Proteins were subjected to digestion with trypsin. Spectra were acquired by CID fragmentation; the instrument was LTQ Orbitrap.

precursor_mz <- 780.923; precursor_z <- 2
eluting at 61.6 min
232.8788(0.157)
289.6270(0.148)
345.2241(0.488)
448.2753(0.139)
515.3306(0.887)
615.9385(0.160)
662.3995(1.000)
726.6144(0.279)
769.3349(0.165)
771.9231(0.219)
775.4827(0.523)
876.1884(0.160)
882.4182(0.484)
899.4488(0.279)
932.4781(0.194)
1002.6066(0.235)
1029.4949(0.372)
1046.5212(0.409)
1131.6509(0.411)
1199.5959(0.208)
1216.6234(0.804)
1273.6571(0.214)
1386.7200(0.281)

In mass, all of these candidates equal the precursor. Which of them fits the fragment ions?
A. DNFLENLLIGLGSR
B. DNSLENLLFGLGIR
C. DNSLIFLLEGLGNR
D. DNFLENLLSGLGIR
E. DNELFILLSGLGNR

Chosen: B (DNSLENLLFGLGIR).

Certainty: 0.99
Peak identities: 345.22 y3, 515.33 y5, 662.40 y6, 769.33 b7-NH3, 771.92 p-H2O++, 775.48 y7, 882.42 b8-NH3, 899.45 b8, 1002.61 y9, 1029.49 b9-NH3, 1046.52 b9, 1131.65 y10, 1199.60 b11-NH3, 1216.62 b11, 1273.66 b12, 1386.72 b13